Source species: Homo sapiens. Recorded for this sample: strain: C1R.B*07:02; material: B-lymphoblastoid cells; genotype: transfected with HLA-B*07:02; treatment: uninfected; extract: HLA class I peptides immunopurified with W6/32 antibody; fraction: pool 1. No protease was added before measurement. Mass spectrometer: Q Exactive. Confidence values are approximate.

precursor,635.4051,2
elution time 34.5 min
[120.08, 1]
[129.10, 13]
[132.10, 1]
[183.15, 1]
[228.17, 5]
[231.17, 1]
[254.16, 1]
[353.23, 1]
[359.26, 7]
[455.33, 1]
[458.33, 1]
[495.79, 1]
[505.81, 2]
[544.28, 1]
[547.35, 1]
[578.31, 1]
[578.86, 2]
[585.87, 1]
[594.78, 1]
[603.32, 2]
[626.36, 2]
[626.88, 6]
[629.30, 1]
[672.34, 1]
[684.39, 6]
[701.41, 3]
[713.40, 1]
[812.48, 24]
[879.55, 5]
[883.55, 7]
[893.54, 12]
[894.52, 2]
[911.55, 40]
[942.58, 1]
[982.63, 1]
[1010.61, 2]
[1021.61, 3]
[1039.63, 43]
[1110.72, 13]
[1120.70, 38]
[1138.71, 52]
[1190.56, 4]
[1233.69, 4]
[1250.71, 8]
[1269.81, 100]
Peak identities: 132.10 y1 +L; 231.17 y2 +V; 359.26 y3 +K; 458.33 y4 +V; 585.87 y10^2+; 353.23 b3 +VPR; 684.39 b6 +SPF; 812.48 b7 +K; 911.55 b8 +V; 1039.63 b9 +K; 1138.71 b10 +V; 893.54 b8-18; 894.52 b8-17; 1120.70 b10-18; 883.55 a8; 1110.72 a10; 228.17 int KV; 254.16 int PR; 455.33 int KVKV; 120.08 F immonium
Possible identities:
1) VPRSPFKVKVL (0.99)
PTMs: none
Molecular formula: C61H104N16O13
Share of listed intensity explained: 60%
Bonds covered: 7 of 10
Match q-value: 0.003
From protein: Filamin-A (FLNA, P21333)
Neutral mass: 1268.796 Da